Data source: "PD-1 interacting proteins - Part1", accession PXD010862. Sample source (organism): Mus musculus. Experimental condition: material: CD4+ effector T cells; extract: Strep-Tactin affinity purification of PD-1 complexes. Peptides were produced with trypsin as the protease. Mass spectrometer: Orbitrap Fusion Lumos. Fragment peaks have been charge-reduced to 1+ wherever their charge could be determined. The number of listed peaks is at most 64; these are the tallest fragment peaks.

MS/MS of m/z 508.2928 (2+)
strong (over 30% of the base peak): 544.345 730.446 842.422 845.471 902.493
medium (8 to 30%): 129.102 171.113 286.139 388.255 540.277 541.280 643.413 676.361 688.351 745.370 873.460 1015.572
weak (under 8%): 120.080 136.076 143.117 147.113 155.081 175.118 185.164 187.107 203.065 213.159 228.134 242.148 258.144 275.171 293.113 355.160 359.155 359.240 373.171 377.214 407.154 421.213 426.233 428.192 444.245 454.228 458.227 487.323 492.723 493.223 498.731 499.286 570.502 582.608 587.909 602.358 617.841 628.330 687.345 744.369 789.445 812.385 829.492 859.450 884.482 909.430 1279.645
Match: LGDSVGVLQK - 0.99
Formula: C44H78N12O15; Calculated monoisotopic mass: 1014.5710 Da; Protein match: Protein phosphatase Slingshot homolog 2 (Ssh2, Q5SW75); Taxon: Mus musculus; Order not fixed by the main ion series: none
Identified fragments: [(902.493, "y9"), (544.345, "y5"), (845.471, "y8"), (730.446, "y7"), (643.413, "y6"), (171.113, "b2"), (286.139, "b3"), (388.255, "y3"), (1015.572, "precursor"), (129.102, "y1-H2O"), (275.171, "y2"), (147.113, "y1"), (373.171, "b4"), (499.286, "precursor-H2O²⁺"), (258.144, "a3"), (143.117, "a2"), (884.482, "y9-H2O"), (185.164, "int. VL-CO"), (628.330, "b7"), (355.160, "b4-H2O"), (187.107, "int. SV"), (487.323, "y4"), (213.159, "int. VL"), (203.065, "int. DS"), (454.228, "b5-H2O"), (242.148, "int. LQ"), (359.155, "int. GDSV")]